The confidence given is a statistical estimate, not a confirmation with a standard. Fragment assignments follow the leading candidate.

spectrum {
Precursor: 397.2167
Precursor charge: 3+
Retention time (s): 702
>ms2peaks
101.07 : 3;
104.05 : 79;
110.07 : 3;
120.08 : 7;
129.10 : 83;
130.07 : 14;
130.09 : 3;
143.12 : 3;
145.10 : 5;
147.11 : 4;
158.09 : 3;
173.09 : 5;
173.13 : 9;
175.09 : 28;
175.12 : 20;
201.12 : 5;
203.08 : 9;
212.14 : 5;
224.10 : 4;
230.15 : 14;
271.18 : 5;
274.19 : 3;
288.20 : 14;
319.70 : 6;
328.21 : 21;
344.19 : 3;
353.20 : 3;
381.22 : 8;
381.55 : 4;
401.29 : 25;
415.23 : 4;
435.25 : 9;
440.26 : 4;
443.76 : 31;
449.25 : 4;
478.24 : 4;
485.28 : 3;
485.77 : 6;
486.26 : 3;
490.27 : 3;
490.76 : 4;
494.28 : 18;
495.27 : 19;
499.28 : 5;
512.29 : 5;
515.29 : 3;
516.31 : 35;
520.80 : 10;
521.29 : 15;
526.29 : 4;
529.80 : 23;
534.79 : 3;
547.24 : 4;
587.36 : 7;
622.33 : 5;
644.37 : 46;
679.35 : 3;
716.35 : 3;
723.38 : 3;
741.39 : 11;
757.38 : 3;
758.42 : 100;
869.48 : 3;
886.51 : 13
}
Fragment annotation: imm. M 104.05, int. AT-CO 145.10, y1-NH3+ 158.09, int. AT 173.09, a2+ 175.09, y1+ 175.12, b2+ 203.08, int. TK-H2O 212.14, int. TK 230.15, y2-NH3+ 271.18, y2+ 288.20, int. TKN 344.19, y3+ 401.29, int. ATKN 415.23, y8-NH3++ 435.25, y8++ 443.76, y9-H2O++ 485.28, y9-NH3++ 485.77, y9++ 494.28, y4+ 516.31, y10-H2O++ 520.80, y10-NH3++ 521.29, y10++ 529.80, y6+ 644.37, y7-NH3+ 741.39, y7+ 758.42, y8-NH3+ 869.48, y8+ 886.51
Plausible peptides:
* MATKNGADIIR, almost certain
Modifications: none; Theoretical neutral mass: 1188.6285 Da; Matched intensity: 67%; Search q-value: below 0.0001; Observed mass: 1188.628 Da

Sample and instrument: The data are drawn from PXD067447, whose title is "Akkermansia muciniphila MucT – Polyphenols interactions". Sample from Akkermansia muciniphila ATCC BAA-835. Conditions of this sample: strain: MucT (ATCC BAA-835); material: cells; medium: basal medium; treatment: vehicle control; time: 21 h. Enzymatic digestion was performed using trypsin. Fragment spectra were generated by HCD and measured on Orbitrap Exploris 480.